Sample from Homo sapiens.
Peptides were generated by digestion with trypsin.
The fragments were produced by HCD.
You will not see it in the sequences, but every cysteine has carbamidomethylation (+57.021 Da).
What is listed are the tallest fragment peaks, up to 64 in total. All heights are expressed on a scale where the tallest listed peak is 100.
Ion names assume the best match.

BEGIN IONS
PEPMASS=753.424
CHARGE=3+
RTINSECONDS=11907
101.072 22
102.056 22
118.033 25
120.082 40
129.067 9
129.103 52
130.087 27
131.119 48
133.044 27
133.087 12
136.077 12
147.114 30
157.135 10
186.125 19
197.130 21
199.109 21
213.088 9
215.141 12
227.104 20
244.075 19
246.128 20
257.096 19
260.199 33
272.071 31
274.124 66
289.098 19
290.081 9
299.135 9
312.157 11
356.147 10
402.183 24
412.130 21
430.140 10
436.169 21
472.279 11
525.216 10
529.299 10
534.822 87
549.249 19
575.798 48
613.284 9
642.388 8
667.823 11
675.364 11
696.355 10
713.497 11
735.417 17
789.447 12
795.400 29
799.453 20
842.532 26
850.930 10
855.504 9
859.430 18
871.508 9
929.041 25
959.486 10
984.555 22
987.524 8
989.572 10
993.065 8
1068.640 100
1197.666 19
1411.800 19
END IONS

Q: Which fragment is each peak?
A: 147.114 -> y1; 260.199 -> y2; 713.497 -> y6; 842.532 -> y7; 1068.640 -> y9; 534.822 -> y9^2; 1197.666 -> y10; 1411.800 -> y12; 855.504 -> y15^2; 929.041 -> y16^2; 993.065 -> y17^2; 274.124 -> b2; 402.183 -> b3; 549.249 -> b4; 129.103 -> y1-H2O; 130.087 -> y1-NH3; 984.555 -> y17-NH3^2; 246.128 -> a2; 186.125 -> GK internal; 197.130 -> TL-H2O internal; 199.109 -> EP-CO internal; 215.141 -> TL internal; 227.104 -> EP internal; 289.098 -> CQ internal; 356.147 -> EPE internal; 436.169 -> CQF internal; 472.279 -> KTLE internal; 696.355 -> PEELNL internal; 101.072 -> imm(Q); 102.056 -> imm(E); 120.082 -> imm(F); 133.044 -> imm(C(cam))

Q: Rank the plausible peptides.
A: ICQFLGKTLEPEELNLILK
Probability correct: 99%

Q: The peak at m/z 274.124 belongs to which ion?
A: For m/z 274.124, the assignment is b2: the first 2 residues (IC), charge 1+.

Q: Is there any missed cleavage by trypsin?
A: Missed after K7; count 1.

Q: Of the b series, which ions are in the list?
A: b2, b3 and b4.

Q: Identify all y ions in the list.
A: y1, y2, y6, y7, y9, y10, y12, y15, y16 and y17.